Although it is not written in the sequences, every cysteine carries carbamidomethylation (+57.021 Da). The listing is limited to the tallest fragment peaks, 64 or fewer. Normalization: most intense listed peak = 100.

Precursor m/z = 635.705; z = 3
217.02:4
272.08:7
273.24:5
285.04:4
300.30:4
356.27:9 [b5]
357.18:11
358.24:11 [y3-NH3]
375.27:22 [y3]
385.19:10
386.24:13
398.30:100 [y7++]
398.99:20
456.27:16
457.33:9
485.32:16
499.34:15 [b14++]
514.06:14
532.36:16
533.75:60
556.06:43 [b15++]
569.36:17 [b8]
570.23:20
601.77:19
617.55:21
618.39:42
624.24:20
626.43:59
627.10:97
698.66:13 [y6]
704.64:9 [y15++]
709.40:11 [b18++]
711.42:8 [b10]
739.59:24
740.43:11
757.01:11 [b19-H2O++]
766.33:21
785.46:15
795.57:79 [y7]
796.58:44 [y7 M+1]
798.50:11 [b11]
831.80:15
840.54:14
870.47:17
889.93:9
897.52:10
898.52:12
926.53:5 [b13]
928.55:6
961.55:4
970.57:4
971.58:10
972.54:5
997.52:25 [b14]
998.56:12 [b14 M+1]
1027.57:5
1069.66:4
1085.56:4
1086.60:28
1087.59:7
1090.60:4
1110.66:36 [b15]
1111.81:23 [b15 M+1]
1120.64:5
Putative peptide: AAAAAAAAAASGAAIPPLIPPR[Label:13C(6)] (0.99)
PTMs: a heavy SILAC label on R22; Formula: C79[13C]6H143N25O24; Calculated mass: 1904.0939 Da; Backbone bonds with an ion: 11 of 21; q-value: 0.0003; Species: Homo sapiens; Precursor neutral mass: 1904.093 Da; Stretches of unproven order: G12-A13, P17-L18, P20-R22

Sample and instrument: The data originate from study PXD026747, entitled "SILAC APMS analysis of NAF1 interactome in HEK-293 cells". Source species: Homo sapiens. Protein cleavage by trypsin. The instrument in this experiment was LTQ Orbitrap Elite. MS2 resolution: low (0.5 m/z tolerance).